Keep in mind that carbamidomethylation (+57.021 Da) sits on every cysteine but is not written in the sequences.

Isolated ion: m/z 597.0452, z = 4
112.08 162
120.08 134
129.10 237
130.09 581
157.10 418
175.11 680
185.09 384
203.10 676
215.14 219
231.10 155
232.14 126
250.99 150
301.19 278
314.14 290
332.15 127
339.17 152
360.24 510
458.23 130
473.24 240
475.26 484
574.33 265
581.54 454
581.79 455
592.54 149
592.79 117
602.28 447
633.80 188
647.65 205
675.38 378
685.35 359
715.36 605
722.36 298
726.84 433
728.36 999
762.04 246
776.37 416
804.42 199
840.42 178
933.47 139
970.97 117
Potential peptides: {"TTEINFKVGEGFEEETVDGRK": 0.99}
Modifications: none | Elemental formula: C103H161N27O38 | Monoisotopic mass: 2384.1496 Da | Precursor mass error: +0.9 ppm | Intensity explained: 72% | Bond coverage: 14 of 20 | Observed mass: 2384.152 Da
Peak assignments:
y(19)+++ 728.36
a(2) 175.11
b(2) 203.10
y(1)-NH3 130.09
y(3) 360.24
y(4) 475.26
y(13)++ 726.84
internal-VG 157.10
y(14)++ 776.37
b(2)-H2O 185.09
y(6) 675.38
y(18)+++ 685.35
b(3)-H2O 314.14
y(5) 574.33
y(20)+++ 762.04
y(1)-H2O 129.10
y(17)+++ 647.65
y(7) 804.42
y(11)++ 633.80
y(15)++ 840.42
internal-TE 231.10
precursor-H2O++++ 592.54
y(8) 933.47
immonium F 120.08
y(4)-NH3 458.23
b(3) 332.15
y(17)++ 970.97
precursor-NH3++++ 592.79

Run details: Sample from Homo sapiens. The protease here was trypsin. Spectra were acquired by HCD fragmentation.